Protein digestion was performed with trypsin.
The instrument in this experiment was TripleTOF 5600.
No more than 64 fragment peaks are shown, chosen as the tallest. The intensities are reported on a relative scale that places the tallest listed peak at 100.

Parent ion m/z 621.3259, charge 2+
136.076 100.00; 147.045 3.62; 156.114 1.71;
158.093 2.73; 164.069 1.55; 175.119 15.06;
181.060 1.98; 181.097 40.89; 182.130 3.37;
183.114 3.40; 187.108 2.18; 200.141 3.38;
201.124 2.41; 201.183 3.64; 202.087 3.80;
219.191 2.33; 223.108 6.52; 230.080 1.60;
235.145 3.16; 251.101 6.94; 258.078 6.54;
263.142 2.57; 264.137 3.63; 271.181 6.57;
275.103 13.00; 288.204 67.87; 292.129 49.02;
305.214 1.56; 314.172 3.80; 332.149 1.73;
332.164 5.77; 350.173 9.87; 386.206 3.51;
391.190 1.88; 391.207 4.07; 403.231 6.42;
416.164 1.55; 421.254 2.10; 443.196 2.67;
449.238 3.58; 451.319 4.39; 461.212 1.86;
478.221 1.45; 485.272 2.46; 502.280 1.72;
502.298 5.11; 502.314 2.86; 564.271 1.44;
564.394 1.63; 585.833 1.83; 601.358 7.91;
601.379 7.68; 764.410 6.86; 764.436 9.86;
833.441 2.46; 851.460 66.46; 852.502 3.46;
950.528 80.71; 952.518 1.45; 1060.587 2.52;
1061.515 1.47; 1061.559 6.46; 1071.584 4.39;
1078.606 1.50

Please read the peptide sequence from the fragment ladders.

The precursor appears at m/z 621.3259 with charge 2+; its neutral mass is 1240.637 Da.

y series, C-terminal residue first, counted from water plus a proton (19.018):
y1 175.119: +156.101 = R
y2 288.204: +113.085 = L/I
y3 403.231: +115.027 = D
y4 502.298: +99.067 = V
y5 601.358: +99.060 = V
y6 764.436: +163.078 = Y
y7 851.460: +87.024 = S
y8 950.528: +99.068 = V
y9 1078.606: +128.078 = Q
Last y -> MH+ (whole peptide): 163.04 = Y

b series, reading in from the N-terminus, initial value a proton (1.007):
b2 292.129: +291.122 = a gap that could be Q + Y
b3 391.190: +99.061 = V
b4 478.221: +87.031 = S

Matched to YQVSYVVDLR, 1240.645 Da calc. The mass differences alone cannot distinguish L from I.

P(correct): 99%
Fragment annotation: [(136.076, "imm. Y"), (158.093, "y1-NH3"), (175.119, "y1"), (187.108, "internal VS"), (223.108, "internal SY-CO"), (251.101, "internal SY"), (264.137, "a2"), (271.181, "y2-NH3"), (275.103, "b2-NH3"), (288.204, "y2"), (292.129, "b2"), (314.172, "internal VVD"), (350.173, "internal VSY"), (386.206, "y3-NH3"), (391.190, "b3"), (403.231, "y3"), (449.238, "internal VSYV"), (478.221, "b4"), (485.272, "y4-NH3"), (502.298, "y4"), (601.358, "y5"), (764.436, "y6"), (833.441, "y7-H2O"), (851.460, "y7"), (950.528, "y8"), (1060.587, "y9-H2O"), (1061.559, "y9-NH3"), (1078.606, "y9")]